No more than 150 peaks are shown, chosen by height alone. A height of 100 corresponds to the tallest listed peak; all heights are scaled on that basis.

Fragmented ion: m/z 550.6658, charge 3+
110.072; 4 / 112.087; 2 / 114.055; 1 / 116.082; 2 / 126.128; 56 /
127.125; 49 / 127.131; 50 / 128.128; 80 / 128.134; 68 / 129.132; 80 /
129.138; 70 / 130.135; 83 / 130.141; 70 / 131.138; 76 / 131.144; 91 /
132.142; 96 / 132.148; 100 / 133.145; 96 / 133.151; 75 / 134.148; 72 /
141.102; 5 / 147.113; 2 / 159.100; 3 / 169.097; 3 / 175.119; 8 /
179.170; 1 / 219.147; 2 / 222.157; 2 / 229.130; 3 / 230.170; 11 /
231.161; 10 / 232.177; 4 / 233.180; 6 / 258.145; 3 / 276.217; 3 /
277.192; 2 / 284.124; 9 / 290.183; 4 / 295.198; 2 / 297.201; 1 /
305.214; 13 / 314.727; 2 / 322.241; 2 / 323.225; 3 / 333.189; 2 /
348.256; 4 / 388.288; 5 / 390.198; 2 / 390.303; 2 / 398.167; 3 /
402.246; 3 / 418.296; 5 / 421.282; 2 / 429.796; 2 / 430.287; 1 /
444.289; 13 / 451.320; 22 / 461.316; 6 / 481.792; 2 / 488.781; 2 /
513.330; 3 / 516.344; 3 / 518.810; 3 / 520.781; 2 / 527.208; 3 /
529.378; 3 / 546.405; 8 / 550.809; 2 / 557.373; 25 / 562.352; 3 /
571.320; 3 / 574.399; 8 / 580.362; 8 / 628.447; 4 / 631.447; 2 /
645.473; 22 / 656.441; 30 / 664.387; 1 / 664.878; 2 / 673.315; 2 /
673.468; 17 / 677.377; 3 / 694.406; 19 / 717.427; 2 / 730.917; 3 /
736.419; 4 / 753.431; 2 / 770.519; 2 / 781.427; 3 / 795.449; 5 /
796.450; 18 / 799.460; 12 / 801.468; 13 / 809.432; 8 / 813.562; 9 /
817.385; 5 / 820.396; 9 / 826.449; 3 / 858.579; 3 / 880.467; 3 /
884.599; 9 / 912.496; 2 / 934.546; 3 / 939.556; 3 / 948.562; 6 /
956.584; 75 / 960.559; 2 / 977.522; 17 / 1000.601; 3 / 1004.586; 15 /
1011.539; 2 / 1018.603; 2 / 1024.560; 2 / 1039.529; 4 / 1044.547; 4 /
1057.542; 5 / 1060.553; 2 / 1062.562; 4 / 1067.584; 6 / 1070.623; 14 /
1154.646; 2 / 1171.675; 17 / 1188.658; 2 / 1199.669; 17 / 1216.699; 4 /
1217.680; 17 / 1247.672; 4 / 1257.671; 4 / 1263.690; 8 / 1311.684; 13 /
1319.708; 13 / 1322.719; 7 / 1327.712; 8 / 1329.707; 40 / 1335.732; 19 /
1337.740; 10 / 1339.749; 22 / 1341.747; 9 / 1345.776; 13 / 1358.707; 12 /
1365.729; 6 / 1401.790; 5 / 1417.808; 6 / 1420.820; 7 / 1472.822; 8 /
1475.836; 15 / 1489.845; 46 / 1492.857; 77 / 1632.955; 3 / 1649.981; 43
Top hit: (tmtpro)-RLVPADNEK(tmtpro)
Reliability: firm
Chemical formula: C60[13C]14H126N16[15N]4O21; Mass error: -0.1 ppm; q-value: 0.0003
Matched peaks:
| m/z | ion |
|---|---|
| 112.087 | immonium R-NH3 |
| 126.128 | reporter ion |
| 127.125 | reporter ion |
| 127.131 | reporter ion |
| 128.128 | reporter ion |
| 128.134 | reporter ion |
| 129.132 | reporter ion |
| 129.138 | reporter ion |
| 130.135 | reporter ion |
| 130.141 | reporter ion |
| 131.138 | reporter ion |
| 131.144 | reporter ion |
| 132.142 | reporter ion |
| 132.148 | reporter ion |
| 133.145 | reporter ion |
| 133.151 | reporter ion |
| 134.148 | reporter ion |
| 231.161 | b1^2 |
| 284.124 | int PAD |
| 305.214 | whole tag |
| 398.167 | int PADN |
| 421.282 | b5^2 |
| 451.320 | y1 |
| 461.316 | b1 |
| 527.208 | int PADNE |
| 546.405 | a2 |
| 557.373 | b2-NH3 |
| 562.352 | y2-H2O |
| 574.399 | b2 |
| 580.362 | y2 |
| 645.473 | a3 |
| 656.441 | b3-NH3 |
| 673.468 | b3 |
| 677.377 | y3-NH3 |
| 694.406 | y3 |
| 770.519 | b4 |
| 809.432 | y4 |
| 880.467 | y5 |
| 939.556 | b6-NH3 |
| 956.584 | b6 |
| 977.522 | y6 |
| 1070.623 | b7 |
| 1171.675 | a8 |
| 1199.669 | b8 |
| 1649.981 | precursor |

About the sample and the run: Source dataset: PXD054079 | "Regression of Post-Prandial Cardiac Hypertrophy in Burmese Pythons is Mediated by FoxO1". Source organism: Python bivittatus. Conditions of this sample: material: heart ventricle tissue; mixed: pooled feeding timepoints (TMT multiplex). Digestion was done with trypsin. The instrument was Q Exactive HF-X. Fragment m/z values are singly charged equivalents where a charge could be assigned, and as recorded otherwise.